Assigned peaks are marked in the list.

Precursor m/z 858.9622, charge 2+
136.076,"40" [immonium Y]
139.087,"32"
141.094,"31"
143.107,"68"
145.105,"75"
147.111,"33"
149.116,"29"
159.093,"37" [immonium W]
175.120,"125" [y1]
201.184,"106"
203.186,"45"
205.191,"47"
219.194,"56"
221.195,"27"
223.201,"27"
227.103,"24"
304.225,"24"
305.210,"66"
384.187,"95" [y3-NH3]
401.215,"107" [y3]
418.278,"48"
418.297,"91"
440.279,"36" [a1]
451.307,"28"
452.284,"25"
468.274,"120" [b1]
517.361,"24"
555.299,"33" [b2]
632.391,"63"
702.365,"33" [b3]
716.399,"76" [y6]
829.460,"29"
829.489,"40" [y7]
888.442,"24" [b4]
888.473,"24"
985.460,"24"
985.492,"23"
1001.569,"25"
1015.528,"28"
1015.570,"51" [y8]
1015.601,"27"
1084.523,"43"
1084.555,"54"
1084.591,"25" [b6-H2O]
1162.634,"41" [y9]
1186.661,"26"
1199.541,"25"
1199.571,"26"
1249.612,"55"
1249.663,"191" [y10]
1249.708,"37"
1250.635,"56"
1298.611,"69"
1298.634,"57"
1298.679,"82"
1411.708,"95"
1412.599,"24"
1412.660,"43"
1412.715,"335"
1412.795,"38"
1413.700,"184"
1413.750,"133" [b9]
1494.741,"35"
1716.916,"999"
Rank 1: (itraq8)-YSFWLTTIPER
Reliability: secure, 99%
Modified residues: an iTRAQ 8-plex tag on the N-terminus | Molecular formula: C75[13C]7H121N18[15N]O21 | Error: -5.3 ppm | Explained intensity: 26% | Protein: Collagen IV NC1 domain-containing protein (COL4A2, A0ABI7WGK8) | Precursor neutral mass: 1715.910 Da | Order not fixed by the main ion series: T6-I8

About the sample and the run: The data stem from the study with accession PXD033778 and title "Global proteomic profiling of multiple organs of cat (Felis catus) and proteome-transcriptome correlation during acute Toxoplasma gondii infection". Source species: Felis catus. The sample: time: 7 days post-infection. The peptides result from digestion with trypsin. Spectra from TripleTOF 5600.